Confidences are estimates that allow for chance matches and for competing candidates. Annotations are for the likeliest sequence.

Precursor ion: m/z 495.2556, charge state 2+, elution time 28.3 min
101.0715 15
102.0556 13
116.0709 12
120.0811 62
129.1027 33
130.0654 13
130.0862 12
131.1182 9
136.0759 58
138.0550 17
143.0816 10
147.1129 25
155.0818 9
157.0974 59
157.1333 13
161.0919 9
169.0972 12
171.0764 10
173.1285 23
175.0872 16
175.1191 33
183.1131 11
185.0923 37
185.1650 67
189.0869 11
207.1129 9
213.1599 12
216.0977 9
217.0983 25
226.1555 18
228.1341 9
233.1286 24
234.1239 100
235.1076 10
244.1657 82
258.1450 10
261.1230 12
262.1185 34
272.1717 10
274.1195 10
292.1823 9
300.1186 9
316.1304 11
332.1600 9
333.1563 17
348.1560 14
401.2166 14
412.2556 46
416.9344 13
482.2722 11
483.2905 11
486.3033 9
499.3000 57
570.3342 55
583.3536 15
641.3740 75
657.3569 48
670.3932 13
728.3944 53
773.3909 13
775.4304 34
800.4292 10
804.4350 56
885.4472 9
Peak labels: y1 (147.1129); y2 (244.1657); y4 (412.2556); y5 (483.2905); y7 (657.3569); y8 (728.3944); b2 (262.1185); b3 (333.1563); y1-H2O (129.1027); y1-NH3 (130.0862); y2-H2O (226.1555); b3-NH3 (316.1304); a2 (234.1239); imm(F) (120.0811)
Top hit: NFASSAPAPK (high)
Molecular formula: C44H68N12O14; Precursor mass error: -1.2 ppm; Matched intensity: 35%; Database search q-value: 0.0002; Taxon: Drosophila melanogaster; Neutral mass: 988.497 Da

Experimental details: The sample material stems from Drosophila melanogaster. Protease for the digest: trypsin. Which instrument and fragmentation? Q Exactive and HCD.